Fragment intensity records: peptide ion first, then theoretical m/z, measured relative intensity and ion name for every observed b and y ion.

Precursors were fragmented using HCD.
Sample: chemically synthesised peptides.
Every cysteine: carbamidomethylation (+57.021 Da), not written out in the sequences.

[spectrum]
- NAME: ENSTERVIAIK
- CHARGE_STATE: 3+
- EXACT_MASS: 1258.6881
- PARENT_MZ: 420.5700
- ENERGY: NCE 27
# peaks
147.113 (420) = y1; 222.663 (30) = y4 2+; 244.093 (30) = b2; 260.197 (140) = y2;
331.234 (320) = y3; 350.247 (180) = y6 2+; 414.769 (630) = y7 2+; 444.318 (200) = y4;
465.293 (450) = y8 2+; 508.809 (1000) = y9 2+; 543.386 (60) = y5; 565.830 (190) = y10 2+;
1000.506 (10) = b9

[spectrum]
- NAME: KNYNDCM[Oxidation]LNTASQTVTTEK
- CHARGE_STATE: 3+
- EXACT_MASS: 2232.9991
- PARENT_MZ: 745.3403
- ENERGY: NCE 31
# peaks
136.074 (50) = imm. Y; 147.113 (80) = y1; 243.145 (30) = b2; 276.155 (70) = y2;
377.203 (220) = y3; 398.158 (50) = b6 2+; 406.208 (60) = b3; 447.232 (20) = y8 2+;
471.676 (90) = b7 2+; 478.251 (470) = y4; 520.251 (20) = b4; 577.319 (200) = y5;
585.239 (60) = b9 2+; 635.278 (160) = b5; 635.763 (240) = b10 2+; 678.367 (440) = y6;
795.309 (190) = b6; 806.425 (230) = y7; 893.457 (1000) = y8; 942.344 (310) = b7;
964.495 (500) = y9; 1055.428 (210) = b8; 1065.542 (290) = y10; 1169.471 (100) = b9;
1179.585 (170) = y11; 1292.669 (20) = y12

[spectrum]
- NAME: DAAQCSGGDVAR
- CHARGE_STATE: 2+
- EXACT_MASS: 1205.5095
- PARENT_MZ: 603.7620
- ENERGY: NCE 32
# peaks
175.119 (110) = y1; 187.071 (510) = b2; 246.156 (90) = y2; 258.108 (270) = b3;
345.224 (140) = y3; 386.167 (110) = b4; 411.182 (50) = y8 2+; 460.251 (40) = y4;
475.211 (40) = y9 2+; 517.273 (110) = y5; 546.198 (30) = b5; 574.294 (390) = y6;
661.326 (620) = y7; 821.357 (1000) = y8; 949.416 (170) = y9; 1020.453 (80) = y10

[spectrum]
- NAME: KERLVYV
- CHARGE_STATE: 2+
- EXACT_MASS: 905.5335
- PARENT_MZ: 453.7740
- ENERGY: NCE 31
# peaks
118.086 (440) = y1; 264.169 (40) = b4 2+; 281.150 (740) = y2; 313.703 (270) = b5 2+;
395.235 (360) = b6 2+; 414.246 (130) = b3; 527.330 (230) = b4; 626.398 (1000) = b5;
649.403 (200) = y5; 778.446 (670) = y6; 789.462 (440) = b6

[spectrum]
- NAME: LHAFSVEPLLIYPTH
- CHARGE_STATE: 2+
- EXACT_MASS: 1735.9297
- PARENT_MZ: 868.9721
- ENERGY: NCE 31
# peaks
156.077 (490) = y1; 251.150 (1000) = b2; 257.124 (130) = y2; 322.187 (680) = b3;
354.177 (830) = y3; 469.256 (110) = b4; 497.771 (20) = b9 2+; 517.241 (450) = y4;
554.313 (20) = b10 2+; 556.288 (70) = b5; 630.325 (70) = y5; 655.356 (90) = b6;
743.409 (40) = y6; 784.399 (190) = b7; 812.430 (40) = y14 2+; 881.452 (20) = b8;
953.545 (130) = y8; 994.536 (70) = b9; 1082.588 (40) = y9; 1107.620 (80) = b10;
1181.656 (30) = y10; 1220.704 (80) = b11; 1268.688 (60) = y11; 1383.767 (40) = b12;
1415.757 (60) = y12; 1486.794 (100) = y13

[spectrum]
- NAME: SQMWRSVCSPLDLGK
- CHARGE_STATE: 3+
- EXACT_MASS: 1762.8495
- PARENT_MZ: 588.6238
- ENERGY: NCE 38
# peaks
147.113 (410) = y1; 159.113 (70) = y3 2+; 204.134 (920) = y2; 216.098 (1000) = b2;
317.218 (690) = y3; 321.695 (100) = y6 2+; 345.163 (20) = b5 2+; 347.138 (80) = b3;
388.679 (30) = b6 2+; 432.245 (400) = y4; 538.276 (30) = y10 2+; 545.329 (90) = y5;
616.327 (70) = y11 2+; 642.382 (430) = y6; 689.319 (110) = b5; 709.366 (160) = y12 2+;
729.414 (160) = y7; 774.887 (240) = y13 2+; 776.351 (190) = b6; 875.419 (80) = b7;
889.445 (120) = y8; 1035.450 (20) = b8; 1075.545 (30) = y10

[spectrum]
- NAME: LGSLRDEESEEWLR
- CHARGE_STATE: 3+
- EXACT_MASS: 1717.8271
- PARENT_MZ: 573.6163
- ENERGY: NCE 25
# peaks
171.113 (130) = b2; 175.119 (60) = y1; 258.145 (20) = b3; 288.203 (60) = y2;
366.687 (10) = y5 2+; 386.203 (20) = b7 2+; 410.203 (50) = y6 2+; 450.725 (80) = b8 2+;
474.282 (170) = y3; 494.241 (50) = b9 2+; 558.762 (60) = b10 2+; 603.325 (230) = y4;
623.283 (50) = b11 2+; 642.357 (10) = b6; 674.810 (50) = y10 2+; 716.323 (10) = b12 2+;
731.352 (70) = y11 2+; 732.367 (120) = y5; 771.400 (30) = b7; 774.868 (490) = y12 2+;
803.379 (1000) = y13 2+; 819.400 (150) = y6; 900.442 (80) = b8; 948.442 (20) = y7;
987.474 (30) = b9; 1116.517 (30) = b10; 1245.559 (10) = b11

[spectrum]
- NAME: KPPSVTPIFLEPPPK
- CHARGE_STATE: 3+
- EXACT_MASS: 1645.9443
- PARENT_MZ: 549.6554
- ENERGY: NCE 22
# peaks
147.113 (10) = y1; 219.639 (30) = y4 2+; 226.155 (10) = b2; 244.166 (60) = y2;
305.682 (60) = b6 2+; 340.703 (90) = y6 2+; 341.218 (80) = y3; 354.208 (430) = b7 2+;
410.750 (110) = b8 2+; 414.237 (420) = y7 2+; 438.271 (910) = y4; 484.284 (200) = b9 2+;
509.308 (120) = b5; 519.305 (560) = y9 2+; 540.826 (150) = b10 2+; 567.314 (420) = y5;
569.829 (60) = y10 2+; 605.348 (180) = b11 2+; 610.356 (540) = b6; 680.398 (560) = y6;
702.400 (10) = b13 2+; 707.409 (20) = b7; 820.493 (660) = b8; 827.466 (1000) = y7;
940.550 (80) = y8; 967.561 (270) = b9; 1037.603 (110) = y9; 1080.645 (30) = b10

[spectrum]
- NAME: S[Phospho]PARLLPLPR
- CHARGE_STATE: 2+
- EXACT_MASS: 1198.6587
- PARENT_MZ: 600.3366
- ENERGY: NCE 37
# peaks
175.119 (120) = y1; 272.172 (70) = y2; 385.256 (10) = y3; 432.793 (80) = y7 2+;
468.311 (100) = y8 2+; 482.309 (220) = y4; 516.837 (1000) = y9 2+; 595.393 (100) = y5;
708.477 (160) = y6

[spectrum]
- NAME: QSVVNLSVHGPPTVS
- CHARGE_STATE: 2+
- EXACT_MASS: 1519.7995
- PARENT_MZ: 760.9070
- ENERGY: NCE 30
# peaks
205.118 (140) = y2; 216.098 (700) = b2; 315.166 (960) = b3; 397.214 (360) = y8 2+;
403.219 (160) = y4; 414.235 (230) = b4; 500.271 (730) = y5; 557.293 (270) = y6;
608.328 (180) = b12 2+; 694.352 (680) = y7; 793.420 (210) = y8; 880.452 (900) = y9;
964.521 (90) = b9; 993.536 (460) = y10; 1107.579 (1000) = y11; 1206.648 (750) = y12;
1305.716 (350) = y13; 1392.748 (100) = y14

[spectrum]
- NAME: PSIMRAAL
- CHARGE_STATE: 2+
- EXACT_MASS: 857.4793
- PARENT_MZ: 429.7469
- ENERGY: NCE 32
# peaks
132.102 (40) = y1; 185.092 (120) = b2; 293.163 (20) = b5 2+; 298.176 (10) = b3;
328.681 (20) = b6 2+; 364.200 (20) = b7 2+; 430.277 (40) = y4; 561.318 (240) = y5;
585.318 (10) = b5; 656.355 (10) = b6; 674.402 (350) = y6; 727.392 (20) = b7;
761.434 (1000) = y7

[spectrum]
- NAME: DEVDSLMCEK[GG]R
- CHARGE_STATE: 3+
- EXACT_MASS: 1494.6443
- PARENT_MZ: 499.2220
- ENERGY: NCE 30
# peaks
175.119 (140) = y1; 245.077 (730) = b2; 344.145 (70) = b3; 353.669 (90) = y4 2+;
417.257 (210) = y2; 419.189 (180) = y5 2+; 459.172 (30) = b4; 475.731 (80) = y6 2+;
519.247 (100) = y7 2+; 546.204 (40) = b5; 546.299 (250) = y3; 576.760 (110) = y8 2+;
626.295 (90) = y9 2+; 659.288 (20) = b6; 706.330 (1000) = y4; 837.371 (680) = y5;
950.455 (90) = y6; 1037.487 (110) = y7; 1152.514 (60) = y8

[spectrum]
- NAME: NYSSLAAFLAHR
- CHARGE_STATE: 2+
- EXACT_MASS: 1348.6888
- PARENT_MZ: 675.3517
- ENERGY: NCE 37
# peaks
175.119 (420) = y1; 278.114 (600) = b2; 312.178 (160) = y2; 357.706 (10) = y6 2+;
365.146 (110) = b3; 383.215 (210) = y3; 393.224 (30) = y7 2+; 452.178 (20) = b4;
496.299 (200) = y4; 636.299 (10) = b6; 643.367 (360) = y5; 714.405 (680) = y6;
785.442 (950) = y7; 898.526 (330) = y8; 985.558 (540) = y9; 1072.590 (1000) = y10;
1235.653 (20) = y11